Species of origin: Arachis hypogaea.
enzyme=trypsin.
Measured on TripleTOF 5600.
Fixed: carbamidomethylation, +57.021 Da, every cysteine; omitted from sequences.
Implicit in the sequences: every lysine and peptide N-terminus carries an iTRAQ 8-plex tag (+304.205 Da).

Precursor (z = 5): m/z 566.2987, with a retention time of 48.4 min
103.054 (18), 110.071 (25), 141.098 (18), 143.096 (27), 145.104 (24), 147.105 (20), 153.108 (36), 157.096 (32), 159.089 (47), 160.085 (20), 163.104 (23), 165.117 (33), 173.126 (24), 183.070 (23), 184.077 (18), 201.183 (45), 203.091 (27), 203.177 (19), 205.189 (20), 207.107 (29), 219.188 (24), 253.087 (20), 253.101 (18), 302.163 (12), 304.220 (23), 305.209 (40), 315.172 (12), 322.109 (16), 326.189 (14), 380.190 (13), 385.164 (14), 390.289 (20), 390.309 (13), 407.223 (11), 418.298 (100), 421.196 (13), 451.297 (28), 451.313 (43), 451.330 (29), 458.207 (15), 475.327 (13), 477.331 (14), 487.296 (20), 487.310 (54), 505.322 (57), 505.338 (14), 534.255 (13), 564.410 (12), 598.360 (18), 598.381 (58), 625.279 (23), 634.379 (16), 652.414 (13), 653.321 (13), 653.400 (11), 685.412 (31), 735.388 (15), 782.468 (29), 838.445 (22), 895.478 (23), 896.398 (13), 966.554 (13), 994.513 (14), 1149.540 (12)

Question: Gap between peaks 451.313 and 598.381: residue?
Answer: For a gap of 147.068, the match is phenylalanine (F), with residue mass 147.068.

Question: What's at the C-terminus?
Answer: Lysine, symbol K.

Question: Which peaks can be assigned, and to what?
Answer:
- 451.31: y1 +K
- 598.38: y2 +F
- 685.41: y3 +S
- 782.47: y4 +P
- 418.30: b1 +L
- 505.32: b2 +S
- 838.45: b5 +FAD
- 895.48: b6 +G
- 994.51: b7 +V
- 487.31: b2-H2O
- 634.38: b3-H2O
- 390.31: a1
- 477.33: a2
- 966.55: a7
- 110.07: immonium H
- 159.09: immonium W
- 305.21: tag ion

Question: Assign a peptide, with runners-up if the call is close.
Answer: LSFADGVWVDHSLSLNPSFK
Posterior probability: 99%

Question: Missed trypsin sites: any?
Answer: None were missed.

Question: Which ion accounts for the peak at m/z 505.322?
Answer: m/z 505.322 is b2: the first 2 residues (LS), charge 1+.